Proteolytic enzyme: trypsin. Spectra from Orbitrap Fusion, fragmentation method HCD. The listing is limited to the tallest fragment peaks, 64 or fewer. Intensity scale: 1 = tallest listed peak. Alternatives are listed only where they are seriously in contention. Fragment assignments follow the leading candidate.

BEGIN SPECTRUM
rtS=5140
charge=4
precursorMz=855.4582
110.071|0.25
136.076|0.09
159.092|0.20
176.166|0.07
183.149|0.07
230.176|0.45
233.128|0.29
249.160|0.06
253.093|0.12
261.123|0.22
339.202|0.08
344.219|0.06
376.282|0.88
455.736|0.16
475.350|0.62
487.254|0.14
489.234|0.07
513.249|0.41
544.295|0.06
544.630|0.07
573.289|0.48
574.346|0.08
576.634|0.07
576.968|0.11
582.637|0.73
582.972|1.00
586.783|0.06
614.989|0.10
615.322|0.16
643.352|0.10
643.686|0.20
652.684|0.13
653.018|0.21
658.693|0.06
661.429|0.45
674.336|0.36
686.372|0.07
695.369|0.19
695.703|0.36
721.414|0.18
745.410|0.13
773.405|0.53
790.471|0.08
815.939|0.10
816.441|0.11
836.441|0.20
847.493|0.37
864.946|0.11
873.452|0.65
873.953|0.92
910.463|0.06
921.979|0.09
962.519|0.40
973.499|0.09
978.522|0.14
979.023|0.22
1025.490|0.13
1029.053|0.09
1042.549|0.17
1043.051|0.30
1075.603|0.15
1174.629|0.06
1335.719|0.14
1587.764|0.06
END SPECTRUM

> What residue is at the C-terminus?
K (lysine).

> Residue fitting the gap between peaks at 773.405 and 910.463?
The difference is 137.058, which corresponds to histidine (H), residue mass 137.059.

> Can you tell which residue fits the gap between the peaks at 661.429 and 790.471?
Gap of 129.042 observed, consistent with residue mass 129.043 for glutamate (E).

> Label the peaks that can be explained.
376.28 y1; 475.35 y2; 661.43 y3; 790.47 y4; 847.49 y5; 962.52 y6; 1075.60 y7; 1335.72 y9; 344.22 b1; 573.29 b3; 674.34 b4; 773.41 b5; 910.46 b6; 455.74 b6++; 1025.49 b7; 513.25 b7++; 586.78 b8++; 815.94 b10++; 544.30 b10+++; 873.45 b11++; 582.64 b11+++; 921.98 b12++; 614.99 b12+++; 978.52 b13++; 652.68 b13+++; 1042.55 b14++; 695.37 b14+++; 864.95 b11-NH3++; 745.41 a5; 233.13 internal PY-CO; 253.09 internal HD; 261.12 internal PY; 339.20 internal PIQ; 489.23 internal PYID; 574.35 internal TK(tmt)D; 721.41 internal DFTK(tmt); 110.07 Imm-H; 136.08 Imm-Y; 159.09 Imm-W; 544.63 b10+++ M+1; 582.97 b11+++ M+1; 615.32 b12+++ M+1; 653.02 b13+++ M+1; 695.70 b14+++ M+1; 816.44 b10++ M+1; 873.95 b11++ M+1; 979.02 b13++ M+1; 1043.05 b14++ M+1

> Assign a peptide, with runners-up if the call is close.
(tmt)-NNDTVHDFTK(tmt)DPIQPYIDGEWVK(tmt)
Confidence in the match: 0.99
Not ruled out: none in contention

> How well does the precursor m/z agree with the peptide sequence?
The calculated m/z comes out at 855.4526, for an error of +6.5 ppm.

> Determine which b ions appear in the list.
b1, b3, b4, b5, b6, b7, b8, b10, b11, b12, b13 and b14.

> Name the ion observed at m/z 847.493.
What appears at m/z 847.493 is y5, namely the last 5 residues (GEWVK), charge 1+.